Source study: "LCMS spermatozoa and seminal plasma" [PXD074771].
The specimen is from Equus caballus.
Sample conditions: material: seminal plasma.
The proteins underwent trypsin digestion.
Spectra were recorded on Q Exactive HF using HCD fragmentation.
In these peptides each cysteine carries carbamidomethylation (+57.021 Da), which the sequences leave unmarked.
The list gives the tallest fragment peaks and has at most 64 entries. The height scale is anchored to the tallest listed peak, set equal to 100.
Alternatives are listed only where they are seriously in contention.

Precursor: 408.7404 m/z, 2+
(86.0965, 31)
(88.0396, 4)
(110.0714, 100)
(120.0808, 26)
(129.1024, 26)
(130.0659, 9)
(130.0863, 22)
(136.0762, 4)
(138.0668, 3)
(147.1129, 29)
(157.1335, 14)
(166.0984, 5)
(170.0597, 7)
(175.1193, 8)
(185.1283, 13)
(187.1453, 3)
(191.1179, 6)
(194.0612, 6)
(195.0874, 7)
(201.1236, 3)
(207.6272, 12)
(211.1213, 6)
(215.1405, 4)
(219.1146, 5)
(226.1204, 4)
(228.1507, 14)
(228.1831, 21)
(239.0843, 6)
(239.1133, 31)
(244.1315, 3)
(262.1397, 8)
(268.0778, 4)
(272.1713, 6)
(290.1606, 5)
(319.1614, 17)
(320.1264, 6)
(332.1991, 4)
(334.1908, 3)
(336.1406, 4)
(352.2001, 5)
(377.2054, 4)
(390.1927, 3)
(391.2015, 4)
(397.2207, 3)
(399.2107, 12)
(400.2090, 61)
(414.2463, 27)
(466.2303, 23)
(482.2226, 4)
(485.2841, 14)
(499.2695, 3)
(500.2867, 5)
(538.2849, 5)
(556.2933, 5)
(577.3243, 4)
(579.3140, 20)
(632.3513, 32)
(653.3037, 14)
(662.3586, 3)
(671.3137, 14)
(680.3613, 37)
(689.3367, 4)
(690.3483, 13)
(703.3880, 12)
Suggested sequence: LAFAPAAR
Est. probability: 99%
Modifications: none
Elemental formula: C38H61N11O9
Mass error: +1.1 ppm
Intensity explained: 25%
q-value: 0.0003
Source protein: Prominin 2 (PROM2, F6U065)
Location: 116-123
Stretches of unproven order: none
Fragment annotation: 86.10: imm L/I, 120.08: imm F, 157.13: a2, 175.12: y1, 185.13: b2, 207.63: y4++, 332.20: b3, 352.20: y7++, 397.22: y4-NH3, 414.25: y4, 485.28: y5, 500.29: b5, 632.35: y6, 703.39: y7